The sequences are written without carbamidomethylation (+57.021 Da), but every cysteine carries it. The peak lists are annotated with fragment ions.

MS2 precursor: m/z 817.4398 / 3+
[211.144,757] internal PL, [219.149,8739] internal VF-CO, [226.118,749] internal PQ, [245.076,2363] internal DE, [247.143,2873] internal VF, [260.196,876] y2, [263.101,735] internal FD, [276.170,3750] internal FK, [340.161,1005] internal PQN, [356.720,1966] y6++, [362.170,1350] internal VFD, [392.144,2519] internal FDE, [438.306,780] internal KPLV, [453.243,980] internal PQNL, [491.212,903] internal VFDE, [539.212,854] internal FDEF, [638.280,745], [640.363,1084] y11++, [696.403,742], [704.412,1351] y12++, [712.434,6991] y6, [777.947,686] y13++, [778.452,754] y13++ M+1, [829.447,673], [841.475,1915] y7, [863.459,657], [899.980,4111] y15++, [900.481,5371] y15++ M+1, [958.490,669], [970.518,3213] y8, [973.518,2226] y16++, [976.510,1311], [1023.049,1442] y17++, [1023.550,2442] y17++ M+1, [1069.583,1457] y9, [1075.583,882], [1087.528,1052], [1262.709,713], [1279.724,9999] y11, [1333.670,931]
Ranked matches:
- [+43.0058]-YAKVFDEFKPLVEEPQNLIK - almost certain, 98%
Monoisotopic mass: 2449.2893 Da | Precursor error: +3.4 ppm | Matched intensity: 90% | Bond coverage: 11 of 19 | Protein match: Albumin (ALB, P02768) | Species: Homo sapiens | Order taken from the database: Y1-K3, D6-E7, P10-L11, P15-L18, I19-K20

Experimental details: The sample is from Homo sapiens. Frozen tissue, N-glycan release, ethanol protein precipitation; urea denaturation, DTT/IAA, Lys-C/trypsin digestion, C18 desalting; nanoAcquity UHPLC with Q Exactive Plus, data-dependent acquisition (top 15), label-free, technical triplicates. Sample conditions: material: lung tissue; clinical group: adjacent non-malignant lung tissue; method: nanoLC-MS/MS, Q Exactive Plus, data-dependent, label-free. Fragmentation type: HCD.